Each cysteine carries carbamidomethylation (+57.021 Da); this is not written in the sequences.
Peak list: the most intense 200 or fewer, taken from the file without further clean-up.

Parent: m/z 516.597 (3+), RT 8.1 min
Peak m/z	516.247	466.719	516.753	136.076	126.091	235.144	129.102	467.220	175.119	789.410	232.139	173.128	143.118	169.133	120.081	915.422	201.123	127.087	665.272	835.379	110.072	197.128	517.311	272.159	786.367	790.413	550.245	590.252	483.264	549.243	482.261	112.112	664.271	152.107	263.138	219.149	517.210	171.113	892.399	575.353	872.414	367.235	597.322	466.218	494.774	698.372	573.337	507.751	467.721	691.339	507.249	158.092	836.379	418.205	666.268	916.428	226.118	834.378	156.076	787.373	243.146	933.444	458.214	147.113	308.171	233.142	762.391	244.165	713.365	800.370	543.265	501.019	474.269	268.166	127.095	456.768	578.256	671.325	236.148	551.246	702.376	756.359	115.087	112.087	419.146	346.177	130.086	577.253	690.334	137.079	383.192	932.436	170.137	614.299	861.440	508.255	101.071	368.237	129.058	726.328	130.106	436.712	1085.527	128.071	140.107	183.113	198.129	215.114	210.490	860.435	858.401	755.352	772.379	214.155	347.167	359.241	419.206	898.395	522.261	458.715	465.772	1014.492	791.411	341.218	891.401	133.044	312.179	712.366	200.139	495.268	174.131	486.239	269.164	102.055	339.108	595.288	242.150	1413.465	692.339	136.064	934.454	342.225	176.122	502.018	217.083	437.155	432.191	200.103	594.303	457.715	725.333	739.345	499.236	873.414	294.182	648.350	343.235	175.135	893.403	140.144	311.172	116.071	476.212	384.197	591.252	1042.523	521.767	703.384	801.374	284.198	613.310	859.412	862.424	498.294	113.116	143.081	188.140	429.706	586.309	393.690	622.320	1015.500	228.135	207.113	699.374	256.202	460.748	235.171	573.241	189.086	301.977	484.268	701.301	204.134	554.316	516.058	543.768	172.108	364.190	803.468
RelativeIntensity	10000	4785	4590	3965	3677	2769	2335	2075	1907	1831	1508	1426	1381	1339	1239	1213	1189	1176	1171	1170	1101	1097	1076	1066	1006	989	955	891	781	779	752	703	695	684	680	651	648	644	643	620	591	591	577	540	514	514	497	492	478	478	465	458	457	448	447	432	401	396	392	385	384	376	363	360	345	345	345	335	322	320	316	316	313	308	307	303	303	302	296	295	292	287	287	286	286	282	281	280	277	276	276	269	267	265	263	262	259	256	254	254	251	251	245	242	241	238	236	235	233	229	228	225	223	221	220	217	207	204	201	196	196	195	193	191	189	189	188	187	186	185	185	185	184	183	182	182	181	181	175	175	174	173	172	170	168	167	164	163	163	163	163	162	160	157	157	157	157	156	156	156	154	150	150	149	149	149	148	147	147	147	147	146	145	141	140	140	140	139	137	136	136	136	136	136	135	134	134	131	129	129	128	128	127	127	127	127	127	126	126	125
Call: YVTVAVGCTGGK(carb)HR
Match probability: 75%
Next best: nothing close
Measured neutral mass: 1546.769 Da
Assigned peaks:
y1 +R: 175.119
y2 +H: 312.179
y5 +GGK(carb): 597.322
y6 +T: 698.372
y7 +C: 858.401
y7^2: 429.706
y8 +G: 915.422
y8^2: 458.214
y9 +V: 1014.492
y9^2: 507.751
y10 +A: 1085.527
y10^2: 543.265
b2 +YV: 263.138
b3 +T: 364.190
y1-17: 158.092
y8-17: 898.395
y9-17^2: 499.236
b3-18: 346.177
b9-18: 933.444
a2: 235.144
int(AVG): 228.135
int(TVA): 272.159
imm(H): 110.072
imm(R-17): 112.087
imm(C(cam)): 133.044
imm(Y): 136.076
imm(Y) iso1: 137.079
y1 iso1: 176.122
a2 iso1: 236.148
y8^2 iso1: 458.715
y9^2 iso1: 508.255
y10^2 iso1: 543.768
y6 iso1: 699.374
y7 iso1: 859.412
y8 iso1: 916.428
b9-18 iso1: 934.454
y9 iso1: 1015.500

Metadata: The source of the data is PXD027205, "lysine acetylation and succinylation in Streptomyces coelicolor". Biological source: Streptomyces coelicolor. Experimental condition: strain: M145; material: mycelium cells; medium: TSB with 50 mM glucose; time: log phase, 2 days. The peptides come from proteins digested with trypsin. Fragmentation was carried out by HCD, with Q Exactive HF-X as the instrument.